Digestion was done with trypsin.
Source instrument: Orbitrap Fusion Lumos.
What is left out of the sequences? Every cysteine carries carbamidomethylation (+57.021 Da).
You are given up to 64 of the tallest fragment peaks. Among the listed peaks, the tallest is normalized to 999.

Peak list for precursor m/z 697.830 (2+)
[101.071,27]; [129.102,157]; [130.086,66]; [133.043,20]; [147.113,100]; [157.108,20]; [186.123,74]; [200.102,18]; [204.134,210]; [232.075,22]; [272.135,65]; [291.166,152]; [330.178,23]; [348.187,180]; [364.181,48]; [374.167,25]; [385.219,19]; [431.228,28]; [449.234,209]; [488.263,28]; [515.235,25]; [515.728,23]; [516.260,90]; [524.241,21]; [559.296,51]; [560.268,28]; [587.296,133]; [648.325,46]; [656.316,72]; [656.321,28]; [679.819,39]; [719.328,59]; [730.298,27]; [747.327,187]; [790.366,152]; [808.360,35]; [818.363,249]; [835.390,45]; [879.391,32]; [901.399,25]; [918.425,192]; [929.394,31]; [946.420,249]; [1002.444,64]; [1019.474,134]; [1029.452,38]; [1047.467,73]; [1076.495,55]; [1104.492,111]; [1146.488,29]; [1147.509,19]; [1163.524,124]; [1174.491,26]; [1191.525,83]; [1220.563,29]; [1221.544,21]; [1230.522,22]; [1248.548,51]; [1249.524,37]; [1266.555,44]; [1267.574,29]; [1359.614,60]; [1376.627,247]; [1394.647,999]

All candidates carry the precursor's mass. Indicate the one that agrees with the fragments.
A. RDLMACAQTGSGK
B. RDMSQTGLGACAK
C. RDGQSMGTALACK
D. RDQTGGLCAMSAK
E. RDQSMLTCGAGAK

A, that is, RDLMACAQTGSGK.

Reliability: 99%
Matched peaks:
101.071 imm Q
129.102 y1-H2O
130.086 y1-NH3
133.043 imm C(cam)
147.113 y1
186.123 y2-H2O
200.102 internal AQ
204.134 y2
232.075 internal AC
272.135 b2
291.166 y3
330.178 y4-H2O
348.187 y4
374.167 b6++
385.219 b3
431.228 y5-H2O
449.234 y5
488.263 a4
515.235 b9-H2O++
515.728 b9-NH3++
516.260 b4
524.241 b9++
560.268 y6-NH3
587.296 b5
648.325 y7
719.328 a6
730.298 b6-NH3
747.327 b6
790.366 a7
808.360 y8
818.363 b7
879.391 y9
918.425 a8
929.394 b8-NH3
946.420 b8
1019.474 a9
1029.452 b9-H2O
1047.467 b9
1076.495 a10
1104.492 b10
1163.524 a11
1174.491 b11-NH3
1191.525 b11
1230.522 b12-H2O
1248.548 b12
1394.647 precursor